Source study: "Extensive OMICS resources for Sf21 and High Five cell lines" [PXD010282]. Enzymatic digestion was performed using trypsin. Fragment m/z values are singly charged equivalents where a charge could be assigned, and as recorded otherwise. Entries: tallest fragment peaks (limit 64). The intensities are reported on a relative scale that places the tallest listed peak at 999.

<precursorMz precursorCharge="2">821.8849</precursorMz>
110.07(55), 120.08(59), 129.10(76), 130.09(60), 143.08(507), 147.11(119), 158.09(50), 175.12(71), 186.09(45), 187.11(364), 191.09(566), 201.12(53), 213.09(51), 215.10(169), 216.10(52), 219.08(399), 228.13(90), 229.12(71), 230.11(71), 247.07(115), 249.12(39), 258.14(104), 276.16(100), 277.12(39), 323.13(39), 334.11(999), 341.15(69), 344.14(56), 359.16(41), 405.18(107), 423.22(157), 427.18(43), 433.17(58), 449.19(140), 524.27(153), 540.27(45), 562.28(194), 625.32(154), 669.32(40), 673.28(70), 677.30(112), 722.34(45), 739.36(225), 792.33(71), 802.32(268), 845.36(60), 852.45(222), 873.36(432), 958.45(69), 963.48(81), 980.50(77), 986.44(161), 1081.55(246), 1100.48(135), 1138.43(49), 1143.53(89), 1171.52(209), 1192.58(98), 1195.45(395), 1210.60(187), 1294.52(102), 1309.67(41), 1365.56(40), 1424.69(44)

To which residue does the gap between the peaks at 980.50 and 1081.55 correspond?
With a residue mass of 101.05, threonine (T) matches the gap of 101.05.

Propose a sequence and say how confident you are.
{"SMDVETQLNTTFEK": "99%"}

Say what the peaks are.
imm F 120.08; y(1)-H2O 129.10; y(1)-NH3 130.09; y(1) 147.11; DV-CO internal 187.11; a(2) 191.09; VE-CO internal 201.12; DV internal 215.10; NT internal 216.10; b(2) 219.08; LN internal 228.13; VE internal 229.12; TQ internal 230.11; MD internal 247.07; TF internal 249.12; y(2)-H2O 258.14; y(2) 276.16; FE internal 277.12; b(3) 334.11; ETQ-H2O internal 341.15; DVE internal 344.14; ETQ internal 359.16; a(4) 405.18; y(3) 423.22; b(4) 433.17; y(4) 524.27; y(5) 625.32; y(6)-NH3 722.34; y(6) 739.36; y(7) 852.45; y(8)-NH3 963.48; y(8) 980.50; y(9) 1081.55; y(10)-H2O 1192.58; y(10) 1210.60; y(11) 1309.67; y(12) 1424.69

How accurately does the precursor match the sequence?
The calculated m/z comes out at 821.8851, for an error of -0.2 ppm.

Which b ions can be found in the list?
b2, b3 and b4.

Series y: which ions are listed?
y1, y2, y3, y4, y5, y6, y7, y8, y9, y10, y11 and y12.